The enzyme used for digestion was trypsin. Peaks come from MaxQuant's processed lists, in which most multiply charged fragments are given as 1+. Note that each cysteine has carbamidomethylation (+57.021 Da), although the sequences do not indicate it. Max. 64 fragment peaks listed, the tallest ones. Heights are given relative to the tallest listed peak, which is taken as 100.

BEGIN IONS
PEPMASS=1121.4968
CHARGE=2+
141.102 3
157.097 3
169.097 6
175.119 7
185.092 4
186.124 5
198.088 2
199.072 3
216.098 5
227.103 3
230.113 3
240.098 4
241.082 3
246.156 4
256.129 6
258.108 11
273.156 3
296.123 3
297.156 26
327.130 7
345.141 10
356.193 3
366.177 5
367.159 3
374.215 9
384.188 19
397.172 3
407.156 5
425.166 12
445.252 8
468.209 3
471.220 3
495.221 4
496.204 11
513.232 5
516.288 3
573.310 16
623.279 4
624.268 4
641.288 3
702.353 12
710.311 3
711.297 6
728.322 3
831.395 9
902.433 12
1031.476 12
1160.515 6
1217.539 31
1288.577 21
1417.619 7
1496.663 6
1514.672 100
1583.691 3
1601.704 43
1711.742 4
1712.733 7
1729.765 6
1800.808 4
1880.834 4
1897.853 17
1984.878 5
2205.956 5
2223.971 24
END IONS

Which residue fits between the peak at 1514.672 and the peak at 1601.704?
Gap of 87.032 observed, consistent with residue mass 87.032 for serine (S).

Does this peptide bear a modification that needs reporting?
No reportable modification.

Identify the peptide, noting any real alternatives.
QESPAQSPEAGEEAEEGAAGAAR
Reliability: almost certain, 99%

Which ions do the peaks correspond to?
175.119 y1 | 246.156 y2 | 374.215 y4 | 445.252 y5 | 516.288 y6 | 573.310 y7 | 702.353 y8 | 831.395 y9 | 902.433 y10 | 1031.476 y11 | 1160.515 y12 | 1217.539 y13 | 1288.577 y14 | 1417.619 y15 | 1514.672 y16 | 1601.704 y17 | 1729.765 y18 | 1800.808 y19 | 1897.853 y20 | 1984.878 y21 | 258.108 b2 | 345.141 b3 | 513.232 b5 | 641.288 b6 | 728.322 b7 | 1496.663 y16-H2O | 1583.691 y17-H2O | 1711.742 y18-H2O | 1712.733 y18-NH3 | 1880.834 y20-NH3 | 240.098 b2-H2O | 241.082 b2-NH3 | 327.130 b3-H2O | 425.166 b4-NH3 | 495.221 b5-H2O | 496.204 b5-NH3 | 623.279 b6-H2O | 624.268 b6-NH3 | 710.311 b7-H2O | 711.297 b7-NH3 | 230.113 a2 | 141.102 internal PA-CO | 157.097 internal SP-CO | 169.097 internal PA | 185.092 internal SP | 198.088 internal QS-H2O | 216.098 internal QS | 227.103 internal PE | 256.129 internal SPA | 297.156 internal PAQ | 384.188 internal SPAQ

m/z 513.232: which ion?
The peak at m/z 513.232 is the ion b5, which here means the first 5 residues (QESPA), charge 1+.